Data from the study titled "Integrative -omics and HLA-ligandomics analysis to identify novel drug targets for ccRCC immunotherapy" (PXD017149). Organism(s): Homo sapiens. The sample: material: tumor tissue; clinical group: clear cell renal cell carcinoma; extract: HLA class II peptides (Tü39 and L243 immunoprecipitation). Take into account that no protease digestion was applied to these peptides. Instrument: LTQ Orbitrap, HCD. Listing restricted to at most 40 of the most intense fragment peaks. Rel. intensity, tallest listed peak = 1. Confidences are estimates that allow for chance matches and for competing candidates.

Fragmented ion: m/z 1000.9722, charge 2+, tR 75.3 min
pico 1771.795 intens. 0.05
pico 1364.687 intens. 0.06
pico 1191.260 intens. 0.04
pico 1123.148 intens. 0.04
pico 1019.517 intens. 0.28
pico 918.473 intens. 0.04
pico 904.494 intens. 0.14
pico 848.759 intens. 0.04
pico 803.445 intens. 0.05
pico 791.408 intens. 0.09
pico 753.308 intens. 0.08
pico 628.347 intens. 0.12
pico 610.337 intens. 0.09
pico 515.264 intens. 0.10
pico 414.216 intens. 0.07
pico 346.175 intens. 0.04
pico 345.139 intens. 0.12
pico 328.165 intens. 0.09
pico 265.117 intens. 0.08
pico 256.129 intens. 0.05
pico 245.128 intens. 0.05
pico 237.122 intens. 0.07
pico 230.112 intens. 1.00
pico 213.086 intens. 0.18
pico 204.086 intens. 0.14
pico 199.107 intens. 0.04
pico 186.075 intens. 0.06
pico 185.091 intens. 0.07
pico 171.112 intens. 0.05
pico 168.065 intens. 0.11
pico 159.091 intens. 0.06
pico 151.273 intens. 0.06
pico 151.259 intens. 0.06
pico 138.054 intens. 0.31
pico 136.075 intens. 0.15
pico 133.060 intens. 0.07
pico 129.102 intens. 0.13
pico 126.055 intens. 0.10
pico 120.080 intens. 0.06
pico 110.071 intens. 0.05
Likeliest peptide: TPGMKIYIDPFTYEDPN
Estimated probability: 99%
Formula: C92H133N19O29S | Error: +3.1 ppm | Bonds covered: 11 of 16 | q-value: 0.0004 | Source protein: Ephrin type-B receptor 2 (EPHB2, P29323) | Location: 590-606 | Protein's organism: Homo sapiens | Neutral mass: 1999.930 Da | Residues the ladder does not order: T1-P2, M4-K5, P10-T12, Y13-E14
Peak identities: y2 (230.112), b9 (1019.517), y2-NH3 (213.086), imm. Y (136.075), b8 (904.494), y3 (345.139), b6 (628.347), b5 (515.264), b7 (791.408), b6-H2O (610.337), internal PFT-H2O (328.165), internal TY (265.117), internal PFTYED (753.308), internal PGMK (414.216), y1 (133.060), internal TY-CO (237.122), imm. F (120.080), b12 (1364.687), internal PF (245.128), b3 (256.129), a2 (171.112), b2 (199.107), internal PFT (346.175)